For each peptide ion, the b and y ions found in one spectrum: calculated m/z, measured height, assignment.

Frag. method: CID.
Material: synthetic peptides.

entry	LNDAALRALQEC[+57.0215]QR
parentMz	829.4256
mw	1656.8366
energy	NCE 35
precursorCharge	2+
303.18/0.01 [y2]
343.16/0.02 [b3]
413.23/0.01 [b8^2+]
414.20/0.01 [b4]
463.21/0.08 [y3]
485.24/0.01 [b5]
530.77/0.01 [y8^2+]
587.31/0.01 [y9^2+]
592.25/0.04 [y4]
598.32/0.02 [b6]
598.33/0.02 [b11^2+]
622.83/0.03 [y10^2+]
658.35/1.00 [y11^2+]
678.34/0.01 [b12^2+]
715.86/0.06 [y12^2+]
720.31/0.06 [y5]
742.37/0.02 [b13^2+]
754.42/0.10 [b7]
772.88/0.03 [y13^2+]
825.46/0.01 [b8]
833.39/0.02 [y6]
904.43/0.14 [y7]
938.54/0.06 [b9]
1060.53/0.01 [y8]
1066.60/0.07 [b10]
1173.62/0.01 [y9]
1195.64/0.11 [b11]
1315.69/0.01 [y11]
1355.67/0.02 [b12]
1483.73/0.04 [b13]

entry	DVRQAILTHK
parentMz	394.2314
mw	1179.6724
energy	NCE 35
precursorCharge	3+
147.11/0.03 [y1]
186.11/0.01 [b3^2+]
193.11/0.01 [y3^2+]
215.10/0.03 [b2]
249.66/0.14 [y4^2+]
250.13/0.14 [b4^2+]
284.17/0.05 [y2]
285.65/0.20 [b5^2+]
306.20/0.09 [y5^2+]
341.72/0.02 [y6^2+]
342.20/0.15 [b6^2+]
371.20/0.02 [b3]
385.22/0.37 [y3]
398.74/0.01 [b7^2+]
405.75/0.01 [y7^2+]
449.26/0.01 [b8^2+]
483.80/0.18 [y8^2+]
498.30/1.00 [y4]
499.26/0.34 [b4]
517.79/0.05 [b9^2+]
533.33/0.01 [y9^2+]
570.30/0.60 [b5]
611.39/0.12 [y5]
682.42/0.02 [y6]
683.38/0.18 [b6]
796.47/0.01 [b7]
897.52/0.01 [b8]

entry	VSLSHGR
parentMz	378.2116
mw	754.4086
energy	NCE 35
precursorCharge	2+
175.12/0.02 [y1]
187.11/0.14 [b2]
228.62/0.06 [y4^2+]
232.14/0.08 [y2]
285.16/0.56 [y5^2+]
291.16/0.01 [b6^2+]
300.19/0.02 [b3]
328.68/0.79 [y6^2+]
369.20/1.00 [y3]
387.22/0.02 [b4]
456.23/0.54 [y4]
524.28/0.03 [b5]
569.32/0.44 [y5]
581.30/0.01 [b6]
656.35/0.16 [y6]

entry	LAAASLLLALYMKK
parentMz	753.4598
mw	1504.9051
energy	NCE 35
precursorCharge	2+
256.17/0.11 [b3]
275.21/0.12 [y2]
327.20/0.08 [b4]
406.25/0.19 [y3]
414.23/0.14 [b5]
490.30/0.07 [y8^2+]
527.32/0.30 [b6]
569.31/0.55 [y4]
590.36/0.18 [y10^2+]
625.88/0.47 [y11^2+]
640.40/0.59 [b7]
661.40/0.61 [y12^2+]
680.41/0.18 [b13^2+]
682.40/0.62 [y5]
696.92/0.80 [y13^2+]
753.43/0.01 [y6]
753.49/0.01 [b8]
824.52/0.31 [b9]
866.52/0.98 [y7]
937.61/0.17 [b10]
979.60/1.00 [y8]
1092.68/0.39 [y9]
1100.67/0.19 [b11]
1179.72/0.50 [y10]
1231.71/0.09 [b12]
1250.75/0.15 [y11]
1321.79/0.32 [y12]
1359.81/0.16 [b13]

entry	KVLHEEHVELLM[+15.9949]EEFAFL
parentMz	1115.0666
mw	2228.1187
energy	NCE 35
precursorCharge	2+
341.25/0.01 [b3]
350.21/0.01 [y3]
478.31/0.02 [b4]
497.28/0.01 [y4]
551.29/0.01 [b9^2+]
607.36/0.02 [b5]
626.32/0.01 [y5]
664.37/0.01 [b11^2+]
736.40/0.02 [b6]
737.89/0.03 [b12^2+]
747.37/0.01 [y12^2+]
755.36/0.01 [y6]
802.41/0.04 [b13^2+]
866.93/0.15 [b14^2+]
873.46/0.04 [b7]
876.41/0.02 [y14^2+]
902.40/0.04 [y7]
940.47/0.18 [b15^2+]
972.53/0.10 [b8]
975.99/0.73 [b16^2+]
1001.48/0.04 [y16^2+]
1015.48/0.02 [y8]
1049.52/1.00 [b17^2+]
1051.02/0.18 [y17^2+]
1101.57/0.06 [b9]

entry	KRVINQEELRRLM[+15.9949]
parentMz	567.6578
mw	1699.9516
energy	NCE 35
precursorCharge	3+
166.05/0.07 [y1]
192.64/0.01 [b3^2+]
218.12/0.01 [y3^2+]
249.18/0.02 [b4^2+]
279.14/0.19 [y2]
285.20/0.09 [b2]
296.17/0.03 [y4^2+]
306.20/0.02 [b5^2+]
352.72/0.75 [y5^2+]
370.23/0.09 [b6^2+]
384.27/0.05 [b3]
417.24/0.34 [y6^2+]
435.24/0.14 [y3]
497.36/0.16 [b4]
499.27/0.12 [b8^2+]
545.79/0.30 [y8^2+]
555.82/1.00 [b9^2+]
591.34/0.02 [y4]
602.81/0.03 [y9^2+]
611.40/0.14 [b5]
633.87/0.12 [b10^2+]
659.35/0.12 [y10^2+]
704.42/0.15 [y5]
708.89/0.33 [y11^2+]
711.92/0.08 [b11^2+]
739.46/0.15 [b6]
768.46/0.48 [b12^2+]
833.47/0.02 [y6]
868.50/0.31 [b7]
962.51/0.01 [y7]
997.54/0.43 [b8]
1090.57/0.01 [y8]
1110.63/0.01 [b9]
1266.73/0.01 [b10]

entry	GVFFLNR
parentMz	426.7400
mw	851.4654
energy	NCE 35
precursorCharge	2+
157.10/0.13 [b2]
175.12/0.01 [y1]
275.16/0.01 [y4^2+]
289.16/0.13 [y2]
304.17/0.24 [b3]
348.70/1.00 [y5^2+]
398.23/0.01 [y6^2+]
402.25/0.27 [y3]
451.23/0.12 [b4]
549.31/0.42 [y4]
564.32/0.12 [b5]
678.36/0.02 [b6]
696.38/0.76 [y5]

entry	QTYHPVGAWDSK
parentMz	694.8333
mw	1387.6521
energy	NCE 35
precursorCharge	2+
230.11/0.02 [b2]
234.14/0.30 [y2]
332.16/0.01 [y6^2+]
349.17/0.04 [y3]
392.19/0.01 [b7^2+]
393.18/0.03 [b3]
430.22/0.02 [y8^2+]
498.75/0.09 [y9^2+]
520.75/0.02 [b9^2+]
530.24/0.18 [b4]
535.25/0.09 [y4]
578.26/0.01 [b10^2+]
580.28/0.10 [y10^2+]
606.29/0.04 [y5]
621.78/0.10 [b11^2+]
627.29/0.02 [b5]
663.31/0.24 [y6]
726.36/0.03 [b6]
762.38/0.03 [y7]
783.38/0.01 [b7]
854.42/0.05 [b8]
859.43/1.00 [y8]
996.49/0.21 [y9]
1040.49/0.04 [b9]
1155.52/0.29 [b10]
1159.55/0.09 [y10]
1242.55/0.06 [b11]
1260.60/0.01 [y11]

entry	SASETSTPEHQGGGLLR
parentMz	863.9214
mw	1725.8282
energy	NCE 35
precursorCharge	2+
246.11/0.01 [b3]
288.20/0.01 [y2]
375.15/0.01 [b4]
401.29/0.01 [y3]
419.24/0.02 [y8^2+]
458.31/0.05 [y4]
476.20/0.02 [b5]
514.22/0.01 [b10^2+]
515.33/0.02 [y5]
532.29/0.05 [y10^2+]
563.23/0.01 [b6]
572.35/0.14 [y6]
578.25/0.01 [b11^2+]
582.81/0.04 [y11^2+]
606.76/0.01 [b12^2+]
626.33/0.03 [y12^2+]
635.27/0.01 [b13^2+]
663.78/0.01 [b14^2+]
664.28/0.02 [b7]
676.85/0.11 [y13^2+]
700.41/0.14 [y7]
720.32/0.01 [b15^2+]
741.37/0.04 [y14^2+]
761.33/0.01 [b8]
784.89/0.14 [y15^2+]
820.41/0.02 [y16^2+]
837.47/0.17 [y8]
890.37/0.01 [b9]
966.51/0.04 [y9]
1027.43/0.06 [b10]
1063.56/1.00 [y10]
1155.49/0.09 [b11]
1164.61/0.14 [y11]
1212.51/0.02 [b12]
1251.64/0.14 [y12]
1269.53/0.01 [b13]
1326.56/0.01 [b14]
1352.69/0.06 [y13]
1439.64/0.02 [b15]
1481.73/0.01 [y14]
1552.72/0.05 [b16]
1568.77/0.01 [y15]

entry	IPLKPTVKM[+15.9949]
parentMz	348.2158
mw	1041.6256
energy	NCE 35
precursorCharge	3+
166.05/0.01 [y1]
197.11/0.01 [y3^2+]
211.14/0.02 [b2]
226.67/0.01 [b4^2+]
275.19/0.01 [b5^2+]
294.15/0.01 [y2]
296.16/0.01 [y5^2+]
324.23/0.01 [b3]
325.72/0.01 [b6^2+]
360.21/0.01 [y6^2+]
393.22/0.01 [y3]
416.75/0.12 [y7^2+]
439.30/0.01 [b8^2+]
452.32/0.01 [b4]
465.28/1.00 [y8^2+]
494.26/0.01 [y4]
591.32/0.03 [y5]
719.41/0.01 [y6]
832.50/0.01 [y7]

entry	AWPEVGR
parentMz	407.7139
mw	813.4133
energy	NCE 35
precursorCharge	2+
175.12/0.01 [y1]
232.14/0.01 [y2]
258.12/0.64 [b2]
279.16/0.32 [y5^2+]
331.21/0.01 [y3]
355.18/0.01 [b3]
372.20/0.01 [y6^2+]
460.25/0.01 [y4]
484.22/0.01 [b4]
557.30/1.00 [y5]
583.29/0.01 [b5]
640.31/0.01 [b6]